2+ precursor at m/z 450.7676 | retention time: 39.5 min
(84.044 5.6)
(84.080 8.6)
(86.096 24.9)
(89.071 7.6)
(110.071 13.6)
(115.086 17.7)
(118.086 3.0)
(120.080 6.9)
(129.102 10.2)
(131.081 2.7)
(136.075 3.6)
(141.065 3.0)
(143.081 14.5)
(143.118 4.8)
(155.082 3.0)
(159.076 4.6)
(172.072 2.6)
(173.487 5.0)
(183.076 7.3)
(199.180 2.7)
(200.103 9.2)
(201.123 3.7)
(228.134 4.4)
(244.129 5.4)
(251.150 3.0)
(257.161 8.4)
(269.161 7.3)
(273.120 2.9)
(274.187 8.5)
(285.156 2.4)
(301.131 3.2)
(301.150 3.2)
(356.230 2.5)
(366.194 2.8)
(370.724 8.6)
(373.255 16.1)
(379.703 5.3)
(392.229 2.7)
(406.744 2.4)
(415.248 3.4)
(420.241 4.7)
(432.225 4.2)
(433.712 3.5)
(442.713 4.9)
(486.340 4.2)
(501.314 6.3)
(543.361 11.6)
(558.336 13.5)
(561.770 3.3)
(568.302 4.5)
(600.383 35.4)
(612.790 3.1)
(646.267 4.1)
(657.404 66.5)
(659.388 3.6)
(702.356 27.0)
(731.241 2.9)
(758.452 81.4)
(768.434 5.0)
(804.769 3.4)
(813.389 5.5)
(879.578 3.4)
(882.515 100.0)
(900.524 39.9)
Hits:
1. AATGGGIVRV - 99%
Molecular formula: C38H69N13O12; Monoisotopic mass: 899.5189 Da; Intensity explained: 54%; Source protein: Methyltransferase-like protein 22 (METTL22, Q9BUU2); Location: 254-263; Taxon: Homo sapiens
Fragment annotation:
* 86.096 = immonium L/I
* 115.086 = a2+
* 118.086 = y1+
* 131.081 = int. TG-CO
* 141.065 = int. TG-H2O
* 143.081 = b2+
* 159.076 = int. TG
* 172.072 = int. GGG
* 228.134 = int. GGI
* 244.129 = b3+
* 257.161 = y2-NH3+
* 273.120 = int. TGGG
* 274.187 = y2+
* 285.156 = int. GGGI
* 301.150 = b4+
* 356.230 = y3-NH3+
* 370.724 = y8-H2O++
* 373.255 = y3+
* 392.229 = b9++
* 415.248 = y9++
* 486.340 = y4+
* 543.361 = y5+
* 600.383 = y6+
* 657.404 = y7+
* 758.452 = y8+
* 900.524 = precursor+

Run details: Origin (species): Homo sapiens. Sample conditions: run type: fraction series; strain: SK-N-MC expressing HLA-A*02:01; material: cells; health: Ewing sarcoma; treatment: untreated; extract: HLA class I peptides (bb7.2 immunoprecipitation); fraction: 5. These are peptides measured without any protease digest. What were the spectra measured on? Orbitrap Fusion.